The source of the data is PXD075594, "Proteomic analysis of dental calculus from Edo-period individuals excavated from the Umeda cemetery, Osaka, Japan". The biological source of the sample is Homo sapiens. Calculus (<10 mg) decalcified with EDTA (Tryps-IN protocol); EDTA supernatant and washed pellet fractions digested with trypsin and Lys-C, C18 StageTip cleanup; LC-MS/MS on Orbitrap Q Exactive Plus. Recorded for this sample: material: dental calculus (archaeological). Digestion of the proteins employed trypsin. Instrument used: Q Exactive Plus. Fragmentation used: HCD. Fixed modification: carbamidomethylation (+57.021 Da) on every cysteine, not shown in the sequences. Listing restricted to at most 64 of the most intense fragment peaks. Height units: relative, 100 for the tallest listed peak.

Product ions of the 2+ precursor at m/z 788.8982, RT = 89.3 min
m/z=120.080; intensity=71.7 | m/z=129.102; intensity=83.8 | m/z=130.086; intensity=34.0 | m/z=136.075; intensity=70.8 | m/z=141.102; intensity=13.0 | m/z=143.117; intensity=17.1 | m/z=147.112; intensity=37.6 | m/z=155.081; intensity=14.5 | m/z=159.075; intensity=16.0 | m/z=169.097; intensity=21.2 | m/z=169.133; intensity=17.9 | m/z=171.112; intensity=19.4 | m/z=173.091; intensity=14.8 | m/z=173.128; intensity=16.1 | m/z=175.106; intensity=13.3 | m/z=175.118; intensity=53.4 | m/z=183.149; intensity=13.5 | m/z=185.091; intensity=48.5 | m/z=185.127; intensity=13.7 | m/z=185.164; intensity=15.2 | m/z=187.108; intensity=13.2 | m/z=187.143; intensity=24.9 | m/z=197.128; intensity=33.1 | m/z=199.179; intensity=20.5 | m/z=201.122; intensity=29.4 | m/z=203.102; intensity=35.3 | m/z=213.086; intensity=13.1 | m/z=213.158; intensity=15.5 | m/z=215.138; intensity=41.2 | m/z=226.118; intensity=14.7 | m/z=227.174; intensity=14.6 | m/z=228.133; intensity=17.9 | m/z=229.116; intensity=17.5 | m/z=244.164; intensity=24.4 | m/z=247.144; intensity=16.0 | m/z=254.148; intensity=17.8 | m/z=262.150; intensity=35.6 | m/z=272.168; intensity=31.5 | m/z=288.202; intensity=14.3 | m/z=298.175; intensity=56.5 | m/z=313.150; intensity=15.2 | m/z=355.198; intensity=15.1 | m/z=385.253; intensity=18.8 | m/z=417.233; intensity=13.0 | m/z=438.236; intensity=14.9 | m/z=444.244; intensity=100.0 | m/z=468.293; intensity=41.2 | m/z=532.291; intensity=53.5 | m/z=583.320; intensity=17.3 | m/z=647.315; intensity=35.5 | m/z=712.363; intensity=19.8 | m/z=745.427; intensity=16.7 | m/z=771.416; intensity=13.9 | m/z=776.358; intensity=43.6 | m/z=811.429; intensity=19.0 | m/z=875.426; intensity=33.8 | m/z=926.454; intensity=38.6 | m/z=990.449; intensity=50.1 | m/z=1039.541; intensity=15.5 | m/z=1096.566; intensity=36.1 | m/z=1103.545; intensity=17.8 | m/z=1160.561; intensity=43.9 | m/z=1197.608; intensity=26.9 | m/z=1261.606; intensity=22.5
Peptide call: TTLTGLDVQ[+0.9840]DM[+15.9949]LPR
P(correct): 0.99
Modified residues: deamidation on Q9 and oxidation on M11; Molecular formula: C66H113N17O25S; Calculated monoisotopic mass: 1575.7814 Da; Bond coverage: 12 of 13; Protein's organism: Homo sapiens; Precursor neutral mass: 1575.782 Da
Identified fragments: 298.175 [b3-H2O] | 532.291 [y4] | 175.118 [y1] | 990.449 [y8] | 185.091 [b2-H2O] | 1160.561 [y10] | 776.358 [y6] | 468.293 [y4-CH4SO] | 926.454 [y8-CH4SO] | 1096.566 [y10-CH4SO] | 647.315 [y5] | 203.102 [b2] | 875.426 [y7] | 272.168 [y2] | 1197.608 [y11-CH4SO] | 1261.606 [y11] | 712.363 [y6-CH4SO] | 811.429 [y7-CH4SO] | 385.253 [y3] | 1103.545 [y9] | 583.320 [y5-CH4SO] | 1039.541 [y9-CH4SO] | 175.106 [a2] | 417.233 [b4]